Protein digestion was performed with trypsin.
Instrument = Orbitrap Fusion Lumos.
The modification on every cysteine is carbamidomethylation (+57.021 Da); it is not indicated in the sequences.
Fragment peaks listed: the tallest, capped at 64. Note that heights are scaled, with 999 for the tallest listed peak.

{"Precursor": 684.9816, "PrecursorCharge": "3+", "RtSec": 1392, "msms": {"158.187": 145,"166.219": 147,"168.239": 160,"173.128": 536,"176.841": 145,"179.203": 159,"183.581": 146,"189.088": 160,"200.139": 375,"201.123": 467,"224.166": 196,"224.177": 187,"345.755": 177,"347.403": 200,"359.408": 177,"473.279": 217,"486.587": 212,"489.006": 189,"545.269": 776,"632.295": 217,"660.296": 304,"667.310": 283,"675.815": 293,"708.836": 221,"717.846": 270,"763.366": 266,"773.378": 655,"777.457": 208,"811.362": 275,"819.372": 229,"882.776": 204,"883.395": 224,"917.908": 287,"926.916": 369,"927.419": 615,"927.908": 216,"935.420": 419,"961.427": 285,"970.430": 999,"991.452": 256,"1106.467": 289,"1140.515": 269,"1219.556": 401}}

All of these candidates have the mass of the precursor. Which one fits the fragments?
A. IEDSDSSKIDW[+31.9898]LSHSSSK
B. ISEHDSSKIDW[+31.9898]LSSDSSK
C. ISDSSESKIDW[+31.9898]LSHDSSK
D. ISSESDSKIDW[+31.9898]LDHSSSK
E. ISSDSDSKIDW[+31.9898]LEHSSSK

D
Series b and y, matched ions: 3 for A, 3 for B, 9 for C, 11 for D and 5 for E.

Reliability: 90%
Marked peaks:
a2	173.13
b2	201.12
y5	545.27
y6	660.30
y12-H2O 2+	708.84
y12 2+	717.85
y7	773.38
y15 2+	883.40
y16-H2O 2+	917.91
y16 2+	926.92
y16 2+ M+1	927.42
y17-H2O 2+	961.43
y17 2+	970.43
y8	991.45
y9	1106.47
y10	1219.56